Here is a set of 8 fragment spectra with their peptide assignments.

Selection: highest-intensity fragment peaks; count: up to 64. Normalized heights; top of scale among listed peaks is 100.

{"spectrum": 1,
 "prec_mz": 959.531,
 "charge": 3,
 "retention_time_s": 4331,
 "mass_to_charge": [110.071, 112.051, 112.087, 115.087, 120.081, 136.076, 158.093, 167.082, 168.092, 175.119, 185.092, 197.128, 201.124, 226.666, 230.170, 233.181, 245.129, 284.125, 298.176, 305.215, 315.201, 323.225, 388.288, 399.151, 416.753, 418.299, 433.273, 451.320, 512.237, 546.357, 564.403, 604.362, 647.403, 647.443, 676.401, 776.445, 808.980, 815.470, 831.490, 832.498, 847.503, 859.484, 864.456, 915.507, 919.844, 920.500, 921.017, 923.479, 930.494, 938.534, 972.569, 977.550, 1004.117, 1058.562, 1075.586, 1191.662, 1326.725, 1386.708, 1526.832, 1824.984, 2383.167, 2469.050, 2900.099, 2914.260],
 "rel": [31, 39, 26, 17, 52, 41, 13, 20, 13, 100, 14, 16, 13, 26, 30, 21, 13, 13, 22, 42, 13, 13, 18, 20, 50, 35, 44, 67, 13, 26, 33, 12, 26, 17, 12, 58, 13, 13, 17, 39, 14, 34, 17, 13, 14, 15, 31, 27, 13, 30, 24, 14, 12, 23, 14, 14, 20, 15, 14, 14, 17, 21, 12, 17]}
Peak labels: 175.12: y(1)+, 832.50: y(7)+, 416.75: y(7)++, 1075.59: y(10)+, 921.02: y(17)++, 977.55: y(18)++, 433.27: b(1)+, 546.36: b(2)+, 647.40: b(3)+, 776.45: b(4)+, 923.48: b(5)+, 158.09: y(1)-NH3+, 815.47: y(7)-NH3+, 930.49: y(8)-NH3+, 1058.56: y(10)-NH3+, 1526.83: y(14)-NH3+, 859.48: b(5)-CH4SO+, 972.57: b(6)-CH4SO+, 298.18: internal LPS, 112.09: immonium R-NH3, 305.22: tag ion
Top candidate: [+304.2071]-QLTEM[+15.9949]LPSILNQLGADSLTSLRR
Probability correct: 0.90
Chemical formula: C117[13C]7H215N33[15N]2O40S; Calculated monoisotopic mass: 2875.5762 Da; Protein match: Transcription factor BTF3 (BTF3, P20290); Taxon: Homo sapiens; Precursor neutral mass: 2875.571 Da

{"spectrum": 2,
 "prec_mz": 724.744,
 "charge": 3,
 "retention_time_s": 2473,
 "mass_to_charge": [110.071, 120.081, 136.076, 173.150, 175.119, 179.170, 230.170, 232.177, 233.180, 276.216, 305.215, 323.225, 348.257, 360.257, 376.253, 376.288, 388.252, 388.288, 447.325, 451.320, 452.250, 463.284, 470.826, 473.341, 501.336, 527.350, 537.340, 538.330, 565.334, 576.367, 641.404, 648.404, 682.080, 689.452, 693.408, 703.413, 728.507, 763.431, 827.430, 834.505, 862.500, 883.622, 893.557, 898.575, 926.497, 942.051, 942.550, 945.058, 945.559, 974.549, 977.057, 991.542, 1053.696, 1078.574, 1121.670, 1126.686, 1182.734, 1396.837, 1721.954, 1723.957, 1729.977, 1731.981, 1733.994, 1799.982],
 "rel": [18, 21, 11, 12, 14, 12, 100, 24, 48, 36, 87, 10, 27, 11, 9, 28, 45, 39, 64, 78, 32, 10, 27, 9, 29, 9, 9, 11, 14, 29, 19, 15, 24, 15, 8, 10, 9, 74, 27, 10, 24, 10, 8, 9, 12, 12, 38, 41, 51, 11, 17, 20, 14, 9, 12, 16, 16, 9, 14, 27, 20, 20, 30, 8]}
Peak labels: 451.32: y(1)+, 883.62: y(2)+, 452.25: b(1)+, 565.33: b(2)+, 827.43: b(4)+, 926.50: b(5)+, 1053.70: y(4)-CH4SO+, 1182.73: y(5)-CH4SO+, 1396.84: y(7)-CH4SO+, 501.34: b(2)-CH4SO+, 648.40: b(3)-CH4SO+, 763.43: b(4)-CH4SO+, 862.50: b(5)-CH4SO+, 991.54: b(6)-CH4SO+, 1078.57: b(7)-CH4SO+, 537.34: a(2)+, 703.41: precursor-CH4SO+++, 120.08: immonium F, 305.22: tag ion
Top candidate: [+304.2071]-M[+15.9949]IFDVESM[+15.9949]K[+304.2071]K[+304.2071]
Probability correct: 0.90
Chemical formula: C78[13C]21H165N15[15N]6O27S2; Calculated monoisotopic mass: 2171.2152 Da; Protein match: Poly [ADP-ribose] polymerase 1 (PARP1, P09874); Taxon: Homo sapiens; Precursor neutral mass: 2171.210 Da

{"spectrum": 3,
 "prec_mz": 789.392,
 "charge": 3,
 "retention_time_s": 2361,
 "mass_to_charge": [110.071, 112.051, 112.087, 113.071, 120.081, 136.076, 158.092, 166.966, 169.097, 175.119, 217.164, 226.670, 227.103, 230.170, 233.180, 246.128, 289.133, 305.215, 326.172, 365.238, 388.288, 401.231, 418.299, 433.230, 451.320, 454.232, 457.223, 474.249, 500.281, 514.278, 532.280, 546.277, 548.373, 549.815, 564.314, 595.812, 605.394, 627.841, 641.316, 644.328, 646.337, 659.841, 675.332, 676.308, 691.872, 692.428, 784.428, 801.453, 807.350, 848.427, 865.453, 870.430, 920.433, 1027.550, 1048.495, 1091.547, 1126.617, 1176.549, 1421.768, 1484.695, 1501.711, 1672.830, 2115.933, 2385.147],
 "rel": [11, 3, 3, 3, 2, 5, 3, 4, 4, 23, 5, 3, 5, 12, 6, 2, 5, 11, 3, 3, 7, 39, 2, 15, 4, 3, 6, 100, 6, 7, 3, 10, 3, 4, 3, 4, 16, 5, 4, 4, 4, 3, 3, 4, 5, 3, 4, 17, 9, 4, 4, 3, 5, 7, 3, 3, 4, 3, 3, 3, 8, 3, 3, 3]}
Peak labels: 175.12: y(1)+, 474.25: y(4)+, 676.31: y(6)+, 807.35: y(7)+, 920.43: y(8)+, 1048.50: y(9)+, 1176.55: y(10)+, 1501.71: y(13)+, 865.45: b(5)+, 433.23: b(5)++, 1091.55: b(7)+, 546.28: b(7)++, 595.81: b(8)++, 659.84: b(9)++, 158.09: y(1)-NH3+, 289.13: y(2)-NH3+, 457.22: y(4)-NH3+, 1484.70: y(13)-NH3+, 801.45: b(5)-CH4SO+, 848.43: b(5)-NH3+, 1027.55: b(7)-CH4SO+, 1126.62: b(8)-CH4SO+, 169.10: internal PA, 227.10: internal PE, 326.17: internal PEV, 454.23: internal PEVQ, 112.09: immonium R-NH3, 305.22: tag ion
Top candidate: [+304.2071]-RAM[+15.9949]ADPEVQQIMSDPAMR
Probability correct: 0.99
Chemical formula: C91[13C]7H165N27[15N]2O32S3; Calculated monoisotopic mass: 2365.1513 Da; Protein match: Stress-induced-phosphoprotein 1 (STIP1, P31948); Taxon: Homo sapiens; Precursor neutral mass: 2365.154 Da

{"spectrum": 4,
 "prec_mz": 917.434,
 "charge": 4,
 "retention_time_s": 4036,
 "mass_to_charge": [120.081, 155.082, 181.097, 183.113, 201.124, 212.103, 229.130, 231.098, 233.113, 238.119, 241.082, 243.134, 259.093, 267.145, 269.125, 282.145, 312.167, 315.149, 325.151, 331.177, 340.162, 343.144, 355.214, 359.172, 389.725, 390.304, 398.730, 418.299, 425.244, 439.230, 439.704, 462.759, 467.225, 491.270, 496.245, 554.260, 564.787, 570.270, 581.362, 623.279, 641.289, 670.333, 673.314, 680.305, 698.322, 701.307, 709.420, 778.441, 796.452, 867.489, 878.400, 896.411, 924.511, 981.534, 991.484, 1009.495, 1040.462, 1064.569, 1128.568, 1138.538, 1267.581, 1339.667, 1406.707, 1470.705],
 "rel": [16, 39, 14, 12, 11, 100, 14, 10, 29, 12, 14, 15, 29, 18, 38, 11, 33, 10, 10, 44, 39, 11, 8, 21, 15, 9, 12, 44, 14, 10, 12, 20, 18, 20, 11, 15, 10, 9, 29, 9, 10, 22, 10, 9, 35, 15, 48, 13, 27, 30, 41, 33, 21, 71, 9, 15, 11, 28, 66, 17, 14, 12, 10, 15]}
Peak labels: 233.11: y(2)+, 418.30: b(1)+, 581.36: b(2)+, 709.42: b(3)+, 796.45: b(4)+, 867.49: b(5)+, 924.51: b(6)+, 981.53: b(7)+, 1128.57: b(8)+, 1339.67: b(11)+, 1470.71: b(12)+, 778.44: b(4)-H2O+, 1064.57: b(8)-CH4SO+, 1406.71: b(12)-CH4SO+, 390.30: a(1)+, 212.10: internal PGG, 269.13: internal PGGG, 282.15: internal PPS, 340.16: internal PGGGA, 343.14: internal PGGM, 359.17: internal PGGF, 467.23: internal PPSGGA, 120.08: immonium F
Top candidate: [+304.2071]-LYQSAGGM[+15.9949]PGGMPGGFPGGGAPPSGGASSGPTIEEVD
Probability correct: 0.90
Chemical formula: C151[13C]7H241N39[15N]2O55S2; Calculated monoisotopic mass: 3665.6939 Da; Protein match: Heat shock cognate 71 kDa protein (HSPA8, P11142); Taxon: Homo sapiens; Precursor neutral mass: 3665.707 Da

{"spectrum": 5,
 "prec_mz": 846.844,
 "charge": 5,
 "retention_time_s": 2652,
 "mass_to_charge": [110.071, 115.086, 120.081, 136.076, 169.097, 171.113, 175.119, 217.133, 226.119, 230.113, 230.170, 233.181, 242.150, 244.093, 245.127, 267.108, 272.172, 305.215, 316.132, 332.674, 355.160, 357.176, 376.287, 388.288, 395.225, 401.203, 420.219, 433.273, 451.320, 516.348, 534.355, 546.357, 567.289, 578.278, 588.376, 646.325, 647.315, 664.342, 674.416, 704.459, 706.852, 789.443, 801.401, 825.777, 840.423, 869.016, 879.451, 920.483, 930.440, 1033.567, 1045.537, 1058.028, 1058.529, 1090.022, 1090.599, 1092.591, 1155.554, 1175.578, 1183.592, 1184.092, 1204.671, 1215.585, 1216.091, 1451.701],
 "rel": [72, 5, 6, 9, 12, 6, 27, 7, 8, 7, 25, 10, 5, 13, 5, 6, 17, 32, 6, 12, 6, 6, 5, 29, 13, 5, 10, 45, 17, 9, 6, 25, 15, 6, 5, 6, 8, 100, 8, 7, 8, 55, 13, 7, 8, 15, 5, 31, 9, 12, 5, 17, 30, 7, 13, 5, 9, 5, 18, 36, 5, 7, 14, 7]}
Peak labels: 175.12: y(1)+, 420.22: y(4)+, 567.29: y(5)+, 664.34: y(6)+, 332.67: y(6)++, 801.40: y(7)+, 401.20: y(7)++, 930.44: y(8)+, 1155.55: y(10)+, 578.28: y(10)++, 1451.70: y(13)+, 1090.02: y(19)++, 433.27: b(1)+, 546.36: b(2)+, 674.42: b(3)+, 789.44: b(4)+, 920.48: b(5)+, 1033.57: b(6)+, 1090.60: b(7)+, 869.02: b(10)++, 245.13: y(2)-NH3+, 646.33: y(6)-H2O+, 647.32: y(6)-NH3+, 1058.03: y(19)-CH4SO++, 169.10: internal PA, 171.11: internal LG, 226.12: internal QP, 242.15: internal IQ, 244.09: internal QD, 267.11: internal EH, 316.13: internal PAM[+15.9949], 355.16: internal PQE, 357.18: internal IQD, 516.35: internal TK[+304.2071]-H2O, 534.36: internal TK[+304.2071], 704.46: internal GLTK[+304.2071], 110.07: immonium H, 120.08: immonium F, 305.22: tag ion, 1058.53: y(19)-CH4SO++ isotope
Top candidate: [+304.2071]-QIQDMLGLTK[+304.2071]PAM[+15.9949]PM[+15.9949]QQARPAQPQEHPFASSR
Probability correct: 0.99
Chemical formula: C170[13C]14H299N49[15N]4O54S3; Calculated monoisotopic mass: 4229.1793 Da; Protein match: Protein transport protein Sec23B (SEC23B, Q15437); Taxon: Homo sapiens; Precursor neutral mass: 4229.184 Da

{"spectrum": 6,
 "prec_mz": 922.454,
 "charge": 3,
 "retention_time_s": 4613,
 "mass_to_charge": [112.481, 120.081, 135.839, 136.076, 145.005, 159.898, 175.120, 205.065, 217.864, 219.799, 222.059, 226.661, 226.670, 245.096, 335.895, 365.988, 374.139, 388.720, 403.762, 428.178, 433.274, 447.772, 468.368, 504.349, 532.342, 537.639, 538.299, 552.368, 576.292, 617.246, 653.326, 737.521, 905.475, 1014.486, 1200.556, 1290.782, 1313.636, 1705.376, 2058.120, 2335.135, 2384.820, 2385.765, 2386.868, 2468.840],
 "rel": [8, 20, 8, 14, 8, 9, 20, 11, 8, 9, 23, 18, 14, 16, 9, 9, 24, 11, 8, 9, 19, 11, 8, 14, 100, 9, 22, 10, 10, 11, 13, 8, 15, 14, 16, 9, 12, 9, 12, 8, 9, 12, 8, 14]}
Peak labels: 175.12: y(1)+, 538.30: y(4)+, 653.33: y(5)+, 1014.49: y(8)+, 1200.56: y(10)+, 1313.64: y(11)+, 433.27: b(2)+, 532.34: b(3)+, 905.48: b(6)+, 504.35: a(3)+, 205.07: internal M[+15.9949]G, 245.10: internal PM[+15.9949], 374.14: internal PM[+15.9949]E, 120.08: immonium F, 136.08: immonium Y
Top candidate: [+304.2071]-AGVPM[+15.9949]EVM[+15.9949]GLMLGEFVDDYTVR
Probability correct: 0.85
Chemical formula: C115[13C]7H194N26[15N]2O38S3; Calculated monoisotopic mass: 2764.3447 Da; Protein match: 26S proteasome non-ATPase regulatory subunit 14 (PSMD14, O00487); Taxon: Homo sapiens; Precursor neutral mass: 2764.340 Da

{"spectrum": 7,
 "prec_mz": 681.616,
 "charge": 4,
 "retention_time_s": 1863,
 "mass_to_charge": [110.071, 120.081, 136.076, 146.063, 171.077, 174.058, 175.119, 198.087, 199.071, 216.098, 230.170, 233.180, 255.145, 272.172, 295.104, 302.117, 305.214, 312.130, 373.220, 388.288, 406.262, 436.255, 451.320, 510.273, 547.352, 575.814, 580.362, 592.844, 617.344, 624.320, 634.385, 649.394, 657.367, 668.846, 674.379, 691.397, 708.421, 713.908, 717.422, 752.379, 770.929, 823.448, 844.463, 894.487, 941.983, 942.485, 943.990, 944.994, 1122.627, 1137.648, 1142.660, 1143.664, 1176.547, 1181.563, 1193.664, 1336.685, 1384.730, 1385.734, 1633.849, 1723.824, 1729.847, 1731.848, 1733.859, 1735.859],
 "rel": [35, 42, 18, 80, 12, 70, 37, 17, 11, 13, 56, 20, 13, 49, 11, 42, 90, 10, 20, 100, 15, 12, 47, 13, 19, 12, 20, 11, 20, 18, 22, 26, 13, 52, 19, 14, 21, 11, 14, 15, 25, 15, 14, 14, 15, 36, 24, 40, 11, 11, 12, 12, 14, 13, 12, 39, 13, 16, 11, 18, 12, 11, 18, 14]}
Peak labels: 175.12: y(1)+, 272.17: y(2)+, 373.22: y(3)+, 510.27: y(4)+, 624.32: y(5)+, 752.38: y(6)+, 592.84: y(7)++, 657.37: y(8)++, 713.91: y(9)++, 770.93: y(10)++, 844.46: y(11)++, 174.06: b(1)+, 302.12: b(2)+, 255.15: y(2)-NH3+, 146.06: a(1)+, 634.39: internal SNK[+304.2071], 110.07: immonium H, 120.08: immonium F, 305.21: tag ion
Top candidate: [+42.0106]-MQSNK[+304.2071]TFNLEK[+304.2071]QNHTPR
Probability correct: 0.99
Chemical formula: C105[13C]14H193N31[15N]4O35S; Calculated monoisotopic mass: 2722.4470 Da; Protein match: Non-POU domain-containing octamer-binding protein (NONO, Q15233); Taxon: Homo sapiens; Precursor neutral mass: 2722.435 Da

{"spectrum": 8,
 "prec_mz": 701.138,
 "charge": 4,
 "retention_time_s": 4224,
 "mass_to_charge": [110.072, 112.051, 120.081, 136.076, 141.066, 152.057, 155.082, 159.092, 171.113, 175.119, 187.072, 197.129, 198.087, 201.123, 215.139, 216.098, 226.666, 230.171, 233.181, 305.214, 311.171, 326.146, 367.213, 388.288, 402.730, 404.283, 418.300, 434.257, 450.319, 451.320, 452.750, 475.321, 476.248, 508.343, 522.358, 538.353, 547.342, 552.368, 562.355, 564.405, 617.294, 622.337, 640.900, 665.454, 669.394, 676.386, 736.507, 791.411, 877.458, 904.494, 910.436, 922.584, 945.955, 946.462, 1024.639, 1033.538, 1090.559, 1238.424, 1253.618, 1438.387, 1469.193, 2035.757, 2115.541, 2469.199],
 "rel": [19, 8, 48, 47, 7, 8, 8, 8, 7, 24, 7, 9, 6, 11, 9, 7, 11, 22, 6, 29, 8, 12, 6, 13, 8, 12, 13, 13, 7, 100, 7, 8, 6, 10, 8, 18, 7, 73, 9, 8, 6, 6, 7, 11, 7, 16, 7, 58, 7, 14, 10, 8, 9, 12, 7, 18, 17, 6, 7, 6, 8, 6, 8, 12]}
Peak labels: 451.32: y(1)+, 552.37: y(2)+, 665.45: y(3)+, 922.58: y(6)+, 434.26: b(1)+, 547.34: b(2)+, 676.39: b(3)+, 791.41: b(4)+, 904.49: b(5)+, 1033.54: b(6)+, 1090.56: b(7)+, 1253.62: b(8)+, 171.11: internal VA, 187.07: internal EG, 197.13: internal TI-H2O, 198.09: internal NT-H2O, 201.12: internal SL, 215.14: internal TI, 216.10: internal NT, 136.08: immonium Y, 305.21: tag ion
Top candidate: [+304.2071]-ELEDLEGYQNTIVAGSLITK[+304.2071]
Probability correct: 0.99
Chemical formula: C112[13C]14H207N25[15N]4O41; Calculated monoisotopic mass: 2800.5355 Da; Protein match: Pre-mRNA-processing factor 40 homolog A (PRPF40A, O75400); Taxon: Homo sapiens; Precursor neutral mass: 2800.523 Da

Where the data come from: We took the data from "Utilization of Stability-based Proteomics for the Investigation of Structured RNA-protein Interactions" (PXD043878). Organism: Homo sapiens. Recorded for this sample: strain: LNCaP; material: nuclear lysate. Protease: trypsin. Setup: Orbitrap Exploris 480, HCD.